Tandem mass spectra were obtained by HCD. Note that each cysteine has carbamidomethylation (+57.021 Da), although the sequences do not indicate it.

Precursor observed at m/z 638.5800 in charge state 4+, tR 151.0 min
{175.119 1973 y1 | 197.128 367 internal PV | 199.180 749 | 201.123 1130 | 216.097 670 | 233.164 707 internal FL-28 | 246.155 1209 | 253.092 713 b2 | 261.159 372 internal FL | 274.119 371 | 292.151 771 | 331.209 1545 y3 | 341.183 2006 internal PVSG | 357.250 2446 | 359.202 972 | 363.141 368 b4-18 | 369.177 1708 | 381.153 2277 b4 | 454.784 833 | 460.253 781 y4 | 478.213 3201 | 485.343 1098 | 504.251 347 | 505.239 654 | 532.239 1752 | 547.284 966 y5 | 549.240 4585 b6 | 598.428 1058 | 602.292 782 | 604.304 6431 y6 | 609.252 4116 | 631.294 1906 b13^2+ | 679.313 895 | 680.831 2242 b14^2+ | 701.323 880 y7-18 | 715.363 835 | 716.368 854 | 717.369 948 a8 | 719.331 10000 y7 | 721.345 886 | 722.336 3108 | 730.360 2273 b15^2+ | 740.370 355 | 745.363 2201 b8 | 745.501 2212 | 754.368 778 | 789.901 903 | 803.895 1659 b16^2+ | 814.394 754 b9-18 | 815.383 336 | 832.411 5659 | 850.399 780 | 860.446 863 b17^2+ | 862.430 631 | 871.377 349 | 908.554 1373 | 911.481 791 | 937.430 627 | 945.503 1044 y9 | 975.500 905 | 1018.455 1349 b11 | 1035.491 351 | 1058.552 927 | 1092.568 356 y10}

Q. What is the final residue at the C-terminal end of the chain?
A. The residue is arginine (R).

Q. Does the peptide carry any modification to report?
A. Yes, specifically deamidation on N2.

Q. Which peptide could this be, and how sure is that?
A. HN[Deamidated]GAPAPVSGEKDVVFLLDGSEGVR, probability 0.90

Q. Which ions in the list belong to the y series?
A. y1, y3, y4, y5, y6, y7, y9 and y10.

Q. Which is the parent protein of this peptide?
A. Collagen alpha-3(VI) chain (COL6A3, P12111), residues 1017 to 1041.